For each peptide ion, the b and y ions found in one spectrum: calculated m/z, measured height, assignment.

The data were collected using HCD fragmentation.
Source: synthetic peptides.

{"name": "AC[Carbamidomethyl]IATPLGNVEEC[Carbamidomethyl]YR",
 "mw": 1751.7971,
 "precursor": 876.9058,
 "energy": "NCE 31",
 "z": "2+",
 "MZ": [175.119, 232.075, 338.182, 345.159, 416.196, 498.213, 517.244, 618.788, 627.255, 669.311, 756.298, 855.367, 969.409, 1026.431, 1139.515, 1236.568, 1337.615, 1408.653, 1521.737],
 "ab": [2, 41, 2, 25, 8, 5, 5, 12, 6, 4, 8, 4, 4, 20, 7, 100, 18, 15, 4],
 "ion": ["y1", "b2", "y2", "b3", "b4", "y3", "b5", "y10 2+", "y4", "y11 2+", "y5", "y6", "y7", "y8", "y9", "y10", "y11", "y12", "y13"]}

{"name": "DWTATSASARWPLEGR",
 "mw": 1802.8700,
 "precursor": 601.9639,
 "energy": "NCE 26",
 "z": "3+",
 "MZ": [232.140, 302.114, 403.161, 536.288, 571.320, 571.807, 615.323, 665.847, 701.365, 751.889],
 "ab": [4, 21, 4, 4, 2, 4, 14, 31, 44, 100],
 "ion": ["y2", "b2", "b3", "y9 2+", "y5", "y10 2+", "y11 2+", "y12 2+", "y13 2+", "y14 2+"]}

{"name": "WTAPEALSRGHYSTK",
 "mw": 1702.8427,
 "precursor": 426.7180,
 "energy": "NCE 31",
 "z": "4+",
 "MZ": [147.113, 248.160, 288.134, 335.193, 424.722, 449.233, 468.238, 498.256, 524.780, 560.299, 624.820, 673.347, 692.336],
 "ab": [47, 23, 5, 33, 14, 100, 41, 20, 45, 99, 87, 72, 5],
 "ion": ["y1", "y2", "b2", "y3", "y7 2+", "y12 3+", "y8 2+", "y4", "y9 2+", "y10 2+", "y11 2+", "y12 2+", "y6"]}

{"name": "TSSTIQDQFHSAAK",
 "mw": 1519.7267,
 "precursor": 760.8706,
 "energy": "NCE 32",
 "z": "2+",
 "MZ": [147.113, 189.087, 218.150, 276.119, 289.187, 376.219, 377.167, 490.251, 513.278, 516.249, 572.791, 623.315, 660.346, 666.831, 710.347, 788.405, 903.432, 1031.490, 1144.575, 1245.622, 1332.654],
 "ab": [18, 47, 15, 4, 16, 40, 15, 4, 41, 4, 16, 15, 28, 30, 5, 34, 77, 100, 45, 23, 16],
 "ion": ["y1", "b2", "y2", "b3", "y3", "y4", "b4", "b5", "y5", "y9 2+", "y10 2+", "y11 2+", "y6", "y12 2+", "y13 2+", "y7", "y8", "y9", "y10", "y11", "y12"]}

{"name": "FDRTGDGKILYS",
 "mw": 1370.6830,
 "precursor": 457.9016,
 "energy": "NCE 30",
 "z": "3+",
 "MZ": [106.050, 260.629, 263.103, 269.113, 289.140, 346.654, 382.197, 419.204, 439.212, 495.754, 520.251, 552.296, 577.273, 612.815, 623.376, 633.828, 680.398, 692.300, 749.321, 877.416, 990.500],
 "ab": [100, 2, 7, 39, 2, 7, 2, 8, 34, 82, 4, 52, 20, 39, 1, 6, 4, 29, 13, 25, 9],
 "ion": ["y1", "b4 2+", "b2", "y2", "b5 2+", "b6 2+", "y3", "b3", "b8 2+", "b9 2+", "b4", "b10 2+", "b5", "y11 2+", "y5", "b11 2+", "y6", "b6", "b7", "b8", "b9"]}

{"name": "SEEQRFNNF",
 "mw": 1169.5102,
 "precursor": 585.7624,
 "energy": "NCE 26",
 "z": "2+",
 "MZ": [166.086, 217.082, 280.129, 346.124, 394.172, 446.201, 474.183, 503.223, 541.241, 542.246, 630.284, 697.342, 777.353, 825.400, 891.396, 954.443, 1005.438, 1083.485],
 "ab": [28, 98, 36, 19, 10, 13, 5, 44, 6, 5, 34, 28, 30, 40, 78, 100, 39, 2],
 "ion": ["y1", "b2", "y2", "b3", "y3", "b7 2+", "b4", "b8 2+", "y4", "y8 2+", "b5", "y5", "b6", "y6", "b7", "y7", "b8", "y8"]}

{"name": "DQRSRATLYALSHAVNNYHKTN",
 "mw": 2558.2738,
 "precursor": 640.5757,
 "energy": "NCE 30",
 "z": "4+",
 "MZ": [133.061, 234.108, 244.093, 362.203, 445.709, 495.244, 499.262, 500.595, 524.274, 530.762, 557.297, 581.802, 582.297, 595.311, 599.292, 633.326, 638.344, 662.326, 681.860, 687.680, 733.367, 750.389, 776.065, 785.908, 835.442, 890.411, 989.480, 1031.017, 1060.517],
 "ab": [10, 19, 10, 19, 5, 10, 14, 86, 81, 14, 33, 10, 100, 24, 14, 24, 14, 10, 76, 14, 14, 33, 38, 10, 10, 29, 19, 10, 14],
 "ion": ["y1", "y2", "b2", "y3", "y7 2+", "y8 2+", "y4", "b13 3+", "b14 3+", "y9 2+", "b15 3+", "b10 2+", "y15 3+", "b16 3+", "y10 2+", "b17 3+", "b11 2+", "y5", "b12 2+", "b18 3+", "b19 3+", "b13 2+", "b20 3+", "b14 2+", "b15 2+", "y7", "y8", "b18 2+", "y9"]}

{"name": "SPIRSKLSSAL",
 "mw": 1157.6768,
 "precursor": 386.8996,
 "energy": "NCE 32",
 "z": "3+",
 "MZ": [132.102, 185.092, 203.139, 298.176, 335.206, 353.211, 391.748, 435.264, 454.277, 478.780, 487.803, 536.330, 541.309, 669.404, 782.488, 869.520],
 "ab": [100, 13, 10, 3, 4, 1, 11, 15, 11, 8, 7, 12, 7, 15, 11, 5],
 "ion": ["y1", "b2", "y2", "b3", "b6 2+", "y7 2+", "b7 2+", "b8 2+", "b4", "b9 2+", "y9 2+", "y10 2+", "b5", "b6", "b7", "b8"]}

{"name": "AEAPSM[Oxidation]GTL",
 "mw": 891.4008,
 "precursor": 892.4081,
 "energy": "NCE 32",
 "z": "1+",
 "MZ": [201.087, 233.150, 272.124, 369.177, 437.206, 456.209, 524.238, 621.291, 660.266, 692.328, 761.313],
 "ab": [7, 2, 8, 2, 8, 2, 8, 100, 3, 29, 5],
 "ion": ["b2", "y2", "b3", "b4", "y4", "b5", "y5", "y6", "b7", "y7", "b8"]}

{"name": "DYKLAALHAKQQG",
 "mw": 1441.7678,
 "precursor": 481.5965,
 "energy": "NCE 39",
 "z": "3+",
 "MZ": [204.098, 279.098, 332.156, 334.677, 391.219, 407.193, 426.738, 456.751, 460.251, 462.257, 492.269, 518.799, 520.277, 531.289, 582.846, 591.314, 662.351, 668.347, 775.435, 781.432, 852.469, 912.494, 923.506, 1036.590],
 "ab": [38, 19, 28, 81, 16, 16, 17, 20, 78, 33, 19, 34, 56, 100, 27, 42, 52, 78, 23, 14, 12, 6, 16, 8],
 "ion": ["y2", "b2", "y3", "y6 2+", "y7 2+", "b3", "y8 2+", "b8 2+", "y4", "y9 2+", "b9 2+", "y10 2+", "b4", "y5", "y11 2+", "b5", "b6", "y6", "b7", "y7", "y8", "b8", "y9", "y10"]}